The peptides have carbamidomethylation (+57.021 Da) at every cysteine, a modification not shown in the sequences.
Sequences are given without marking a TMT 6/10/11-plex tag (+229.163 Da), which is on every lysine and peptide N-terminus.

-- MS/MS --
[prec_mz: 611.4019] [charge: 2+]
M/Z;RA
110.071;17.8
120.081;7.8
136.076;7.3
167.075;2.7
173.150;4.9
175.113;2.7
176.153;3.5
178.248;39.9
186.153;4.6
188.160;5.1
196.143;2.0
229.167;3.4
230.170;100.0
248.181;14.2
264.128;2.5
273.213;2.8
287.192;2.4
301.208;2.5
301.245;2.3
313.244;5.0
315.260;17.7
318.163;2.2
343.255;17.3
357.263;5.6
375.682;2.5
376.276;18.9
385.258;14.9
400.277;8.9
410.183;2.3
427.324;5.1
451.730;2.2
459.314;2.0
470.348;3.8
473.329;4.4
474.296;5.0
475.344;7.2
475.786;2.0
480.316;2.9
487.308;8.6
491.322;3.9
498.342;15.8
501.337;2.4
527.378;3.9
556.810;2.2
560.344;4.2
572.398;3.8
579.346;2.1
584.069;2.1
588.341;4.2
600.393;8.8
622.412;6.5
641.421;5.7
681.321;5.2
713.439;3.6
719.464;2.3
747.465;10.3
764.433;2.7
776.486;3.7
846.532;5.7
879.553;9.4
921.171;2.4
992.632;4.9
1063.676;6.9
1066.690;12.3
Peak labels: 120.081 immonium F, 230.170 intact tag, 315.260 a1, 343.255 b1, 376.276 y1, 400.277 b2, 459.314 a3, 475.344 y2, 487.308 b3, 572.398 a4, 600.393 b4, 622.412 y3, 719.464 a5, 747.465 b5, 846.532 b6, 879.553 y6
Plausible peptides:
  LGSLFVK - 95%
Mods: only the fixed ones | Elemental formula: C53[13C]8H102N10[15N]2O13 | Monoisotopic mass: 1220.7898 Da | Precursor mass error: -0.5 ppm | Share of listed intensity explained: 47% | Cleavages seen: 6 of 6 | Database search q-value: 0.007 | Measured neutral mass: 1220.789 Da

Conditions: The sample under study is from Homo sapiens. The sample: material: secretome (cell culture supernatant). Protease: trypsin. Instrument: Q Exactive.